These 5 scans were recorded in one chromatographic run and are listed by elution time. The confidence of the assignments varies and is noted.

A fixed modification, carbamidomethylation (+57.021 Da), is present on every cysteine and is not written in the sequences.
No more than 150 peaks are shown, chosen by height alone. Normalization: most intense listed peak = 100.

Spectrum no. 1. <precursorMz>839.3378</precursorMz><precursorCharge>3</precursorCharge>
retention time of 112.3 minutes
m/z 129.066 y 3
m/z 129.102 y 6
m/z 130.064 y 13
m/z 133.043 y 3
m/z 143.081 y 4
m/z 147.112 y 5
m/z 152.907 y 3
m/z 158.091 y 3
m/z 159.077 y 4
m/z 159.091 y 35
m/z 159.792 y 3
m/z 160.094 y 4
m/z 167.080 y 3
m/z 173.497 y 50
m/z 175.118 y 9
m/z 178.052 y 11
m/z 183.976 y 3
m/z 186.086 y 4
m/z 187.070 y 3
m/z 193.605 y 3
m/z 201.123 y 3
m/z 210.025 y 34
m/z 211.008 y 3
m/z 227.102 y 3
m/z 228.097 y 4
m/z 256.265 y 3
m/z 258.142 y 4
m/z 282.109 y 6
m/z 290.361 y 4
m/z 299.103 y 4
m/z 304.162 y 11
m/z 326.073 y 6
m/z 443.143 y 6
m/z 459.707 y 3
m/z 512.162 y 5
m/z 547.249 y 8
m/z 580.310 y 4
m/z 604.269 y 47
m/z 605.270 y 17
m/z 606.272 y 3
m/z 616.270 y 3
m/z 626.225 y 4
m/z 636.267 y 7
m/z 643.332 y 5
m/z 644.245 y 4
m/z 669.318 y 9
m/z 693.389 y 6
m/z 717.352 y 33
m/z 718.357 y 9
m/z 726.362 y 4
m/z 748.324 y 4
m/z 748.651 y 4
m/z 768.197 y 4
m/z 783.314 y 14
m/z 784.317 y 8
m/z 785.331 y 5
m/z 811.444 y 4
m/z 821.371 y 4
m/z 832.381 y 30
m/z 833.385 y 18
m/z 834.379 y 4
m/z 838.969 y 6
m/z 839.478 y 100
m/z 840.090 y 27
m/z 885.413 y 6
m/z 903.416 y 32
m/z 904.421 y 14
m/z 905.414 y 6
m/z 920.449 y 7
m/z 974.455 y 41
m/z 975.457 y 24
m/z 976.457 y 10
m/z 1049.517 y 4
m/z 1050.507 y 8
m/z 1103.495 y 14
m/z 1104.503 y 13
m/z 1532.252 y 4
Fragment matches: none
Putative IDs: unassigned
Observed mass: 2514.992 Da

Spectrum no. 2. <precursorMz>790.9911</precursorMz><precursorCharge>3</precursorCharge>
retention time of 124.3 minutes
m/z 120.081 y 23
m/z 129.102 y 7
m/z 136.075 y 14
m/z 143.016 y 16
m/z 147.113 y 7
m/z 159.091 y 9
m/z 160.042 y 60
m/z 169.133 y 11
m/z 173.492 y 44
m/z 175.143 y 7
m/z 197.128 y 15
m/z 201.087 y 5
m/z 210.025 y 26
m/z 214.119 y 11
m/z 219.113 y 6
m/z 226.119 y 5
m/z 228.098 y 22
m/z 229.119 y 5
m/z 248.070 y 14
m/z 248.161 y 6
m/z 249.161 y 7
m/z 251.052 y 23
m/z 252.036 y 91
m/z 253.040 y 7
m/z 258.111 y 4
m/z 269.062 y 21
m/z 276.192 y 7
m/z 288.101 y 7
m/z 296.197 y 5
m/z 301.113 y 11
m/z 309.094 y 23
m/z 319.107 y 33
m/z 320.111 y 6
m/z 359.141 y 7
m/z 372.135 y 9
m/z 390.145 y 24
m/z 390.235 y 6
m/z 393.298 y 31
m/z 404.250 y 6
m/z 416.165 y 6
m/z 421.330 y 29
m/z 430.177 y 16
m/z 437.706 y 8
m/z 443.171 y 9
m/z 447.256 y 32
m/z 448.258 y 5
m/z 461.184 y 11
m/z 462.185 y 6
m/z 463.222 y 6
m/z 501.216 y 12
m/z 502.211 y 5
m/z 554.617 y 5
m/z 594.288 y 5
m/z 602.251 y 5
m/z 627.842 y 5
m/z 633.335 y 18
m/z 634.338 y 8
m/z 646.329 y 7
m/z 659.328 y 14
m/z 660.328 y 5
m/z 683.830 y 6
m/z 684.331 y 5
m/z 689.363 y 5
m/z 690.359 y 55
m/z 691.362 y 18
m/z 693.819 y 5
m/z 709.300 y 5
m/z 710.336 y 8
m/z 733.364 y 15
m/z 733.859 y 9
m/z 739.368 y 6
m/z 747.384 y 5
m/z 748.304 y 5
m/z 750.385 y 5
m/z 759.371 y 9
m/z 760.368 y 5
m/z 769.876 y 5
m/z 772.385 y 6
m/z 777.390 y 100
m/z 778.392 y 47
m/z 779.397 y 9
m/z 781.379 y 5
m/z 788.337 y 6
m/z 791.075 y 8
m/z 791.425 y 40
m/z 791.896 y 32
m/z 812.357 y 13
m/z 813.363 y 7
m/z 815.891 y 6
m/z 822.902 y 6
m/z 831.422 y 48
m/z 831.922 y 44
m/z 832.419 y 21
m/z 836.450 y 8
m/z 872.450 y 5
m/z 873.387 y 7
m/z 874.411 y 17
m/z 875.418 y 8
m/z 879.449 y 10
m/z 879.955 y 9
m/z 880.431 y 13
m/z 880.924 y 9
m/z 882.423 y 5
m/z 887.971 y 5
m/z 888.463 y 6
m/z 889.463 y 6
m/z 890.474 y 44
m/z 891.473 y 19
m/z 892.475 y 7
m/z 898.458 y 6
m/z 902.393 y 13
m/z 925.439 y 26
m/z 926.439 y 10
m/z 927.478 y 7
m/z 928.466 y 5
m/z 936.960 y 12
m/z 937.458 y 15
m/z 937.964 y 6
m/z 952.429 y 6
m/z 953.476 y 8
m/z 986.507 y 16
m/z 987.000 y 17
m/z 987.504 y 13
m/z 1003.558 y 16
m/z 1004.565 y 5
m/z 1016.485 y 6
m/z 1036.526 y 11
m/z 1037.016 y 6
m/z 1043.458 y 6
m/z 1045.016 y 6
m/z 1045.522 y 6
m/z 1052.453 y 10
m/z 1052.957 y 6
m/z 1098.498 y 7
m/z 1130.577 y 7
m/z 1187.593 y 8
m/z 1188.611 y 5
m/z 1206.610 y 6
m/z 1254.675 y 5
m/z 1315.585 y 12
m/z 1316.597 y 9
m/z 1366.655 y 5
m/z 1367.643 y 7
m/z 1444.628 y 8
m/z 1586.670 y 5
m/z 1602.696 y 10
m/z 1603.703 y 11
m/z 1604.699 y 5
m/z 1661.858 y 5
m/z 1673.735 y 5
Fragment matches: none
Putative IDs: no reliable match
Observed mass: 2369.951 Da

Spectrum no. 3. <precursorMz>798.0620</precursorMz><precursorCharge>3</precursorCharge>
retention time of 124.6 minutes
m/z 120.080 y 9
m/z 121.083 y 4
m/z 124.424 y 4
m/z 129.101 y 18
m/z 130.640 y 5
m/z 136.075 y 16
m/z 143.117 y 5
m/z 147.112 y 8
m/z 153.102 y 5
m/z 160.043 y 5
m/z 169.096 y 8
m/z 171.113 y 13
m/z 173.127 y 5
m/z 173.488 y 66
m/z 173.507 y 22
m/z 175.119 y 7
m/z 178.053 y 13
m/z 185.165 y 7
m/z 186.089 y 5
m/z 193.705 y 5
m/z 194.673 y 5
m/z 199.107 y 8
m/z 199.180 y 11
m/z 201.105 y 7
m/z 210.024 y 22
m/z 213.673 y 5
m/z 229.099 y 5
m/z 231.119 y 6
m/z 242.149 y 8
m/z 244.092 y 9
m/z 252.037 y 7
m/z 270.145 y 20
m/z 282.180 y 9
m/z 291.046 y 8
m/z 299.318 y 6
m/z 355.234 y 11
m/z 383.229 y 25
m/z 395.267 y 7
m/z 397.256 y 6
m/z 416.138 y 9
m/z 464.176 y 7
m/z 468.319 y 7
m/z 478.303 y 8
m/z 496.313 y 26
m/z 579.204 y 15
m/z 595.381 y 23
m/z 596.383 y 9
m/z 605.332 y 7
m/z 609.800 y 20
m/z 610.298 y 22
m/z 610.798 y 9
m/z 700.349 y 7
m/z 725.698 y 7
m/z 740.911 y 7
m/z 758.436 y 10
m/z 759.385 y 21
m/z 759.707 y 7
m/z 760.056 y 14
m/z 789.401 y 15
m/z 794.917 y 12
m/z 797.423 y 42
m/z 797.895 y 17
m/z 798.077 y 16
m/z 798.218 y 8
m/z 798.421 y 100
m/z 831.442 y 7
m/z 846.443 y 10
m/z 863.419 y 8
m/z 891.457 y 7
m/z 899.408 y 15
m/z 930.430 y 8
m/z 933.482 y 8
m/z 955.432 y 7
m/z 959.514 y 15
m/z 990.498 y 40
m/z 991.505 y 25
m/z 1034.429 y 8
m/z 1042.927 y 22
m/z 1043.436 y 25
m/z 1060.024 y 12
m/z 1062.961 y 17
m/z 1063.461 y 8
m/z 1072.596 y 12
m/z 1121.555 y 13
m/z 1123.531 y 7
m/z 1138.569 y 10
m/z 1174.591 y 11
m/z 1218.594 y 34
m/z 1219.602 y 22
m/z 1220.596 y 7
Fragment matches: none
Putative IDs: none found
Observed mass: 2391.164 Da
A peptide near this m/z would explain some peaks: TPALIVYGDQDPMGSSSFQHLK, 3+, precursor 797.73. Ions: 147.112 [y1]; 199.107 [b2]; 270.145 [b3]; 383.229 [b4]; 397.256 [y3]; 496.313 [b5]; 595.381 [b6]; 846.443 [y7]; 933.482 [y8]; 990.498 [y9]; 1218.594 [y11]

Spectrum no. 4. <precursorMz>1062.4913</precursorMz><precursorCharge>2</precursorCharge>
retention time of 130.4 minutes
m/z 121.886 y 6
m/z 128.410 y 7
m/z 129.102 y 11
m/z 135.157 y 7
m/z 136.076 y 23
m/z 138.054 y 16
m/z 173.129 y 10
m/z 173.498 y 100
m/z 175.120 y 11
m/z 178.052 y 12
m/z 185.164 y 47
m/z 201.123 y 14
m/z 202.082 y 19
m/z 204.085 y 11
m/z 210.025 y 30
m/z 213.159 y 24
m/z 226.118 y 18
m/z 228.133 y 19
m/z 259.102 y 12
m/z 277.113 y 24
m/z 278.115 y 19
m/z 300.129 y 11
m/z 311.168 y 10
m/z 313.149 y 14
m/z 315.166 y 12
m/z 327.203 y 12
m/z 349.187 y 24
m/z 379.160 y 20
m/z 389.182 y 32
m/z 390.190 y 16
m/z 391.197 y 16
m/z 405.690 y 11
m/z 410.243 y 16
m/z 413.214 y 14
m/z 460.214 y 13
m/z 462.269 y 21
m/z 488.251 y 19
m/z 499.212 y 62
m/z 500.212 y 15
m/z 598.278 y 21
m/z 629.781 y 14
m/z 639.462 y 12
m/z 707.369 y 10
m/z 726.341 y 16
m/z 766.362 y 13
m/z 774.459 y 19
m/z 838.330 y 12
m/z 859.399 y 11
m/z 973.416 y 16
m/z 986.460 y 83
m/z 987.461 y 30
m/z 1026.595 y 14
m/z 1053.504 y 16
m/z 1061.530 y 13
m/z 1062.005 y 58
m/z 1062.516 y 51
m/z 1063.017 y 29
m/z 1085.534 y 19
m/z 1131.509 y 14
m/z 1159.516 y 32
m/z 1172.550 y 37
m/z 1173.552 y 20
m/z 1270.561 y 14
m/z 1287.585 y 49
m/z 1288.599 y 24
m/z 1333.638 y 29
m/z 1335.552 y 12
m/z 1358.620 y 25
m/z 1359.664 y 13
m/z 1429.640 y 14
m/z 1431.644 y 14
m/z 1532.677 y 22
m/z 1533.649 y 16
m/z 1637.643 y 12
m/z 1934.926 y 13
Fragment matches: none
Putative IDs: not identified
Observed mass: 2122.968 Da

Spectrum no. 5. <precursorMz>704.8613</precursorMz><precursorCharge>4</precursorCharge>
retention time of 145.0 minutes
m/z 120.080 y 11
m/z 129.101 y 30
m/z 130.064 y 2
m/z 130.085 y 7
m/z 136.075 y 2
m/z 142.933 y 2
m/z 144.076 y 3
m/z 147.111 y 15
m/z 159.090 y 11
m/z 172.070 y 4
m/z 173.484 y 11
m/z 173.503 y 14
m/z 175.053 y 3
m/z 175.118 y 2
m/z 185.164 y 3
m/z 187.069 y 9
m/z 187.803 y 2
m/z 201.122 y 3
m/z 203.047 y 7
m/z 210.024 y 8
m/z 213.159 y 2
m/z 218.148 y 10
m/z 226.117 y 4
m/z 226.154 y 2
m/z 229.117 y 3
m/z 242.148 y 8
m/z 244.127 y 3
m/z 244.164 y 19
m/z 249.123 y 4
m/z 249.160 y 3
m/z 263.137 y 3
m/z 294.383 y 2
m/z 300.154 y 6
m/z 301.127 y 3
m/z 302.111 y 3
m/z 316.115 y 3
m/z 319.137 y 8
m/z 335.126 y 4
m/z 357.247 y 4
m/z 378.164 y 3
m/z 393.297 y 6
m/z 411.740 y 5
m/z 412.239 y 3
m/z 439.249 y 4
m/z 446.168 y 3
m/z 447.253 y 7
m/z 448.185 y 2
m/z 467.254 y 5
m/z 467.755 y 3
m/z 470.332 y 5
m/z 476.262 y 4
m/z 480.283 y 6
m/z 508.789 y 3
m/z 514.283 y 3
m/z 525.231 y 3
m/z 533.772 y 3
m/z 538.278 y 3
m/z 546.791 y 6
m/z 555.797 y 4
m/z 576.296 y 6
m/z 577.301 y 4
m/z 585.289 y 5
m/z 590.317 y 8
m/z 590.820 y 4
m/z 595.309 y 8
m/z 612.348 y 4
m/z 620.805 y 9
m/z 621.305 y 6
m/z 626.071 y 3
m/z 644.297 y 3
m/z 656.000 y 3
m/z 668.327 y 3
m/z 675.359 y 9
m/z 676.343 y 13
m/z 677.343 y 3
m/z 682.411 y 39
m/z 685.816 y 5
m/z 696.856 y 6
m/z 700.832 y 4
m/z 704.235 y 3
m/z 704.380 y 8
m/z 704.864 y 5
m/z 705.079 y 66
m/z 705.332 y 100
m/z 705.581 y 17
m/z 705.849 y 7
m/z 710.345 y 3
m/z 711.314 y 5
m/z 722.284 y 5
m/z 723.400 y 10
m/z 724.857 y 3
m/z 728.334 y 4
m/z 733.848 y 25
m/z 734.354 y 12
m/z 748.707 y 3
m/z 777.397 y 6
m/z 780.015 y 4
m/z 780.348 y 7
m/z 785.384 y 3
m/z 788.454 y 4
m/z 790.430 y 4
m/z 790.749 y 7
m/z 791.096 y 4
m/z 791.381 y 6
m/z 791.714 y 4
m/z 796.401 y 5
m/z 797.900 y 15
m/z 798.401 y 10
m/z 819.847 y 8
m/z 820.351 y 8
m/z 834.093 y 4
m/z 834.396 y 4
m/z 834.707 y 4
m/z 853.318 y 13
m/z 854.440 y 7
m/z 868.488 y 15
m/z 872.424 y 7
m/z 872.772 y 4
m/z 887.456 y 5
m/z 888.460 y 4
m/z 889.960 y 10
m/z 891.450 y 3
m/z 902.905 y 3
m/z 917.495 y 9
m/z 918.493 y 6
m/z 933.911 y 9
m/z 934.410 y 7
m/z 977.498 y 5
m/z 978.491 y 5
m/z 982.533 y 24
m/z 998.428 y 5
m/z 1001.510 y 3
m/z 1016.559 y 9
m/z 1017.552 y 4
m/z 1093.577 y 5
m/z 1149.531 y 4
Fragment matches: none
Putative IDs: unidentified
Observed mass: 2815.416 Da

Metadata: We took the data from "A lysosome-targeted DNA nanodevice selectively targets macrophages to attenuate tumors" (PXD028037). This sample is of Mus musculus origin. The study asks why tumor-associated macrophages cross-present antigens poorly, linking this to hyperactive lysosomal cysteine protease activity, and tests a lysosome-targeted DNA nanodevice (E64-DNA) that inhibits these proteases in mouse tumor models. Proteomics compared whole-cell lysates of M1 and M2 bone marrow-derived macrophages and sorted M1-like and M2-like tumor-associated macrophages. The proteins underwent trypsin digestion. Acquired on Orbitrap Fusion Lumos with HCD.